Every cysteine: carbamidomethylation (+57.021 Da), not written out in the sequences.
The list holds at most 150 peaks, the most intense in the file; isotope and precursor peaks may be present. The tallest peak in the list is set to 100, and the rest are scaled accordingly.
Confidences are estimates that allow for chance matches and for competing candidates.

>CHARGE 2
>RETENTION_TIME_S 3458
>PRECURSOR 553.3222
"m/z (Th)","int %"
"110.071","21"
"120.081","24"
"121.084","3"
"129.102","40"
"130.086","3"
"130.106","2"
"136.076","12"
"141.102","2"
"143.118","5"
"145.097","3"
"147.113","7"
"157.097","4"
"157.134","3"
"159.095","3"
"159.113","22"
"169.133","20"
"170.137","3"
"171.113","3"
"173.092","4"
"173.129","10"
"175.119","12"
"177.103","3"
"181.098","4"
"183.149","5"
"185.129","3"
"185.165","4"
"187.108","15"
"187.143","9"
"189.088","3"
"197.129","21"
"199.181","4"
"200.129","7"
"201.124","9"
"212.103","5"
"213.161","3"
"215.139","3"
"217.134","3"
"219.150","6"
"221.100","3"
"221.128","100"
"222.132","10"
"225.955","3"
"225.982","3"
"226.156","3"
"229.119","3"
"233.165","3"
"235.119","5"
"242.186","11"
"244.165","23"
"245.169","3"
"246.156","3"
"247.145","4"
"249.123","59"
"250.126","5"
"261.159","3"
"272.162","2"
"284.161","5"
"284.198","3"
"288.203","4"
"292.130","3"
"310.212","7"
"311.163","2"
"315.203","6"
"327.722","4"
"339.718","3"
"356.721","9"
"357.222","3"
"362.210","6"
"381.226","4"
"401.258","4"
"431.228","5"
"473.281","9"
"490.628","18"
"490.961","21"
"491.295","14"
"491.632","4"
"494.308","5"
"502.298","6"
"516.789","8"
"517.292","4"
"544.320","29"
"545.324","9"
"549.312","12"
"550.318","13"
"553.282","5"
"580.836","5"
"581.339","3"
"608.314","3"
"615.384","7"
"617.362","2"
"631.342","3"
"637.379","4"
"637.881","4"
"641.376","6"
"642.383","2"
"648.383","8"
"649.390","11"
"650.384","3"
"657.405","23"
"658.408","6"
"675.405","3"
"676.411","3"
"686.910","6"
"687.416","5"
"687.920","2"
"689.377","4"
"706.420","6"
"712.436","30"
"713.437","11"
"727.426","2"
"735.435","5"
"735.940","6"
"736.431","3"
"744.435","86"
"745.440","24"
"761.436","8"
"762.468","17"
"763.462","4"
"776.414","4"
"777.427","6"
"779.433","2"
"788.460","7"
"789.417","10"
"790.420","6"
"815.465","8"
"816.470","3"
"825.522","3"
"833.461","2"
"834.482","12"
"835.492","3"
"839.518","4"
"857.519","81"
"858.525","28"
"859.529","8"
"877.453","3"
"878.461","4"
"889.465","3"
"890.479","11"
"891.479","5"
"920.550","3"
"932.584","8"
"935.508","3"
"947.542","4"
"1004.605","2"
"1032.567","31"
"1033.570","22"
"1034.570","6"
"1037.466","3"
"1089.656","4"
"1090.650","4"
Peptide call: TFLSLANLAR (confidence 0.99)
Mods: none | Molecular formula: C50H84N14O14 | Monoisotopic mass: 1104.6291 Da | Error: +0.6 ppm | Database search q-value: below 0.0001 | Measured neutral mass: 1104.630 Da | Order taken from the database: T1-F2, N7-L8
Peaks accounted for: 221.128 -> a2, 744.435 -> y7, 857.519 -> y8, 249.123 -> b2, 544.320 -> y5, 858.525 -> y8 iso1, 745.440 -> y7 iso1, 120.081 -> imm F, 657.405 -> y6, 175.119 -> y1, 222.132 -> a2 iso1, 473.281 -> y4, 545.324 -> y5 iso1, 859.529 -> y8 iso2, 362.210 -> b3, 658.408 -> y6 iso1, 431.228 -> b4-H2O, 250.126 -> b2 iso1, 839.518 -> y8-H2O, 246.156 -> y2, 121.084 -> imm F iso1, 272.162 -> internal SLA

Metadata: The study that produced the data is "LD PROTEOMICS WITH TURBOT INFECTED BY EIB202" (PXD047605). The sample is from Scophthalmus maximus. Recorded for this sample: material: liver lipid droplets; time: 48 hours post-injection; treatment: PBS injection (control). Protein cleavage by trypsin. Spectra were acquired by HCD fragmentation; the instrument was Q Exactive HF.